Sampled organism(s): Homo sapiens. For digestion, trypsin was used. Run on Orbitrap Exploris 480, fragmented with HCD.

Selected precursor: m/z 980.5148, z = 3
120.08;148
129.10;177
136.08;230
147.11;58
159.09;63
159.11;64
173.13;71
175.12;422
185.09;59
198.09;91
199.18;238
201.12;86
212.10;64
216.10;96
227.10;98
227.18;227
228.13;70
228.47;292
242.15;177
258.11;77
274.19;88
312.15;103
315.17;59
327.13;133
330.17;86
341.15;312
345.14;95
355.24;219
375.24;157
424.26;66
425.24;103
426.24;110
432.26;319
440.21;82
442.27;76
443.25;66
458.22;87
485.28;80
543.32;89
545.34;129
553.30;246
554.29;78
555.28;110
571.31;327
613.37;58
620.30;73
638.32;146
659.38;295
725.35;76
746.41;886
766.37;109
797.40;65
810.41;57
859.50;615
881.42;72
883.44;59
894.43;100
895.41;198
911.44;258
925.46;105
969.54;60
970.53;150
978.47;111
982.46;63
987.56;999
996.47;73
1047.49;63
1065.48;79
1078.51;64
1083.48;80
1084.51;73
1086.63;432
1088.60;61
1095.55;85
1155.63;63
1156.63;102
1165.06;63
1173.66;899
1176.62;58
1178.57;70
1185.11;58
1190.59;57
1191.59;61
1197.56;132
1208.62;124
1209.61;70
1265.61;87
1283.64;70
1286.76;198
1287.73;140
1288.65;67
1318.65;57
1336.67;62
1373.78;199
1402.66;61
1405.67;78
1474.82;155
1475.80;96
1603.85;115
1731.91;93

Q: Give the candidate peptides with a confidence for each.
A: LLQSEPENPSLQETSLSVQLSNLGTVR (prob. 99%)

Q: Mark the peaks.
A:
| m/z | ion |
|---|---|
| 173.13 | int. SL-CO |
| 175.12 | y1 |
| 185.09 | int. PS |
| 198.09 | int. QS-H2O |
| 199.18 | a2 |
| 201.12 | int. SL |
| 212.10 | int. NP |
| 216.10 | int. QS |
| 227.10 | int. EP |
| 227.18 | b2 |
| 228.13 | int. VQ |
| 242.15 | int. LQ |
| 258.11 | int. QE |
| 274.19 | y2 |
| 315.17 | int. SVQ |
| 327.13 | int. QSE-H2O |
| 341.15 | int. PEN |
| 345.14 | int. QSE |
| 355.24 | b3 |
| 375.24 | y3 |
| 424.26 | b4-H2O |
| 425.24 | b4-NH3 |
| 432.26 | y4 |
| 442.27 | b4 |
| 458.22 | int. LQSE |
| 485.28 | y9-H2O++ |
| 543.32 | a5 |
| 545.34 | y5 |
| 553.30 | b5-H2O |
| 555.28 | int. PSLQE |
| 571.31 | b5 |
| 638.32 | int. PENPSL |
| 659.38 | y6 |
| 746.41 | y7 |
| 797.40 | b7 |
| 859.50 | y8 |
| 894.43 | b8-NH3 |
| 911.44 | b8 |
| 969.54 | y9-H2O |
| 970.53 | y9-NH3 |
| 987.56 | y9 |
| 1078.51 | b10-NH3 |
| 1086.63 | y10 |
| 1095.55 | b10 |
| 1155.63 | y11-H2O |
| 1156.63 | y11-NH3 |
| 1173.66 | y11 |
| 1176.62 | y22-NH3++ |
| 1185.11 | y22++ |
| 1190.59 | b11-H2O |
| 1191.59 | b11-NH3 |
| 1208.62 | b11 |
| 1286.76 | y12 |
| 1318.65 | b12-H2O |
| 1336.67 | b12 |
| 1373.78 | y13 |
| 1474.82 | y14 |
| 1603.85 | y15 |
| 1731.91 | y16 |

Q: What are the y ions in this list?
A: y1, y2, y3, y4, y5, y6, y7, y8, y9, y10, y11, y12, y13, y14, y15, y16 and y22.